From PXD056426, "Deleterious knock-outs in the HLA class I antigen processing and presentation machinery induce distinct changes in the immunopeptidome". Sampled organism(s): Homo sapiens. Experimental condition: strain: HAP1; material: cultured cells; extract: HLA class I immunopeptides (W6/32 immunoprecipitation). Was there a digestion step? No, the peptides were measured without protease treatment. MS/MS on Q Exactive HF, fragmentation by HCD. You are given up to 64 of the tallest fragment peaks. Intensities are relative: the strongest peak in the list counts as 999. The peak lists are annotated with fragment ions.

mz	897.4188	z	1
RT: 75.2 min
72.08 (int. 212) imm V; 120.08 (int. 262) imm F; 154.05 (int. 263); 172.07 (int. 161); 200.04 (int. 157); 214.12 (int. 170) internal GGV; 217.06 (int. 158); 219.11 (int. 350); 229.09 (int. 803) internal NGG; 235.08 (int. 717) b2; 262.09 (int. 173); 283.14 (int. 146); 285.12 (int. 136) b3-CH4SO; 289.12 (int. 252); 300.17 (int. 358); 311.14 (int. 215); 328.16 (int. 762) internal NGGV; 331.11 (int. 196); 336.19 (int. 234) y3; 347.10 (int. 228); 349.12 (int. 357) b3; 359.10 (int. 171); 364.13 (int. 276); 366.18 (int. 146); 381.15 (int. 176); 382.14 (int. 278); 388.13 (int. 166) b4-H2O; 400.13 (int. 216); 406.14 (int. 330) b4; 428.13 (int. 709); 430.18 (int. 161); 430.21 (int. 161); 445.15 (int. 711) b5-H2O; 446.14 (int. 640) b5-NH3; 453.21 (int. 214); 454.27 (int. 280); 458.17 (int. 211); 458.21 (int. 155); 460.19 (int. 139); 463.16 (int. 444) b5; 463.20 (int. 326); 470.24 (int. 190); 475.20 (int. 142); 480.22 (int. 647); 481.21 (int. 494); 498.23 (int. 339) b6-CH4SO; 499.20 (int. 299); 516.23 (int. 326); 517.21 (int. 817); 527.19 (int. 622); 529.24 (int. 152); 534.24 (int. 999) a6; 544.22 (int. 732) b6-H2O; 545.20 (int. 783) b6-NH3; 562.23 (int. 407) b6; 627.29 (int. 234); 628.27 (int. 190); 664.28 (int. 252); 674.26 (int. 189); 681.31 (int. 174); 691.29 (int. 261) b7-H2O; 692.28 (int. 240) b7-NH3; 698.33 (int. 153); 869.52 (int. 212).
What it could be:
1. SM[Oxidation]NGGVFAV (99%)
Mods: oxidation on M2; Calculated monoisotopic mass: 896.4062 Da; Precursor mass error: +5.9 ppm; Bond coverage: 5 of 8; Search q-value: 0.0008; Taxon: Homo sapiens; Residues whose order the peaks leave open: S1-M2, F7-V9